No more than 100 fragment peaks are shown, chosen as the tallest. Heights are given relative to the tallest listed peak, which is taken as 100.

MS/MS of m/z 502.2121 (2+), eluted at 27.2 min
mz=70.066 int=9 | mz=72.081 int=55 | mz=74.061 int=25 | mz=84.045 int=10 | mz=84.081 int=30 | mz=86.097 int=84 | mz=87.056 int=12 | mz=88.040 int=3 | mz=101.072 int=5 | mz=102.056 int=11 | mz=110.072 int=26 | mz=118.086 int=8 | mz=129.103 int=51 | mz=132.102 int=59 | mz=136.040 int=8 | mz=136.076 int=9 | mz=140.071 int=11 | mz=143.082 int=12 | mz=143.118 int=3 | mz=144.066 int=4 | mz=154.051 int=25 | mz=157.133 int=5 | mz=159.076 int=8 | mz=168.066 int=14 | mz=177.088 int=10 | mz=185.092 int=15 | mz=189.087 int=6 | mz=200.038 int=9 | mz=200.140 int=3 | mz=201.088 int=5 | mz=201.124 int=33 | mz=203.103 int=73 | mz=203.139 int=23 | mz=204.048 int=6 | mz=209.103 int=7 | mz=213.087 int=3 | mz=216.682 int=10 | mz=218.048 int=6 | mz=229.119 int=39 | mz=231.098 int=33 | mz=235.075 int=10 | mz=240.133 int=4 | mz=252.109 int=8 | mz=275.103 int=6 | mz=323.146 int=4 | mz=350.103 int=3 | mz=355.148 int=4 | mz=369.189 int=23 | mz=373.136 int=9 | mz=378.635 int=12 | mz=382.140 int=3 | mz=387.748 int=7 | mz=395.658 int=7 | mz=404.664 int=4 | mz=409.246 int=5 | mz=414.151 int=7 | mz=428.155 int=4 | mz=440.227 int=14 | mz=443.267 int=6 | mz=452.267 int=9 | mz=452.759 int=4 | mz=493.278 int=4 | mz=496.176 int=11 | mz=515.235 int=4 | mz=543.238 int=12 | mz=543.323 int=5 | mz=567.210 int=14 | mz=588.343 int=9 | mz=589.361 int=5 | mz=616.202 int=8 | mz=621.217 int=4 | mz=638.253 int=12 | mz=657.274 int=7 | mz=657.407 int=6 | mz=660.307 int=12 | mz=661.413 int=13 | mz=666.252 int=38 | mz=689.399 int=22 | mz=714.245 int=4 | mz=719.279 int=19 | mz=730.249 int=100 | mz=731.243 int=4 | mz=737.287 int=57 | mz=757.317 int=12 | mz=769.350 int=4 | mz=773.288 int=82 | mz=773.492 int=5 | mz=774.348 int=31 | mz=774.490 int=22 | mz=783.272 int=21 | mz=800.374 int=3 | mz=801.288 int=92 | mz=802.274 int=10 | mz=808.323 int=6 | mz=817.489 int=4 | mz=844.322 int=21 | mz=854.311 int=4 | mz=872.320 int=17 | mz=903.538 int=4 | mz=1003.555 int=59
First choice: SM(+15.99)DEHNAAL (0.99)
Modified residues: oxidation on M2
Elemental formula: C39H62N12O17S
Calculated monoisotopic mass: 1002.4077 Da
Precursor error: +2.0 ppm
Bonds covered: 6 of 8
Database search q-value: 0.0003
From protein: G-protein coupled receptor family C group 5 member B (GPRC5B, Q9NZH0)
Residues: 337-345
Organism: Homo sapiens
Peak labels:
m/z 84.05: Imm-E-H2O
m/z 86.10: Imm-L/I
m/z 87.06: Imm-N
m/z 88.04: Imm-D
m/z 102.06: Imm-E
m/z 110.07: Imm-H
m/z 132.10: y1
m/z 203.14: y2
m/z 235.08: b2
m/z 323.15: HNA internal
m/z 350.10: b3
m/z 428.16: b8-NH3^2+
m/z 496.18: DEHN internal
m/z 616.20: b5
m/z 666.25: b6-CH4SO
m/z 730.25: b6
m/z 737.29: b7-CH4SO
m/z 769.35: y7
m/z 773.29: a7
m/z 783.27: b7-H2O
m/z 801.29: b7
m/z 808.32: b8-CH4SO
m/z 844.32: a8
m/z 854.31: b8-H2O
m/z 872.32: b8

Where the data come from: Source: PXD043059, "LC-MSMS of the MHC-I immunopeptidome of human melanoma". Source species: Homo sapiens. Sample conditions: extract: MHC class I immunoprecipitated peptides. The samples were not digested with a protease. The instrument in this experiment was orbitrap.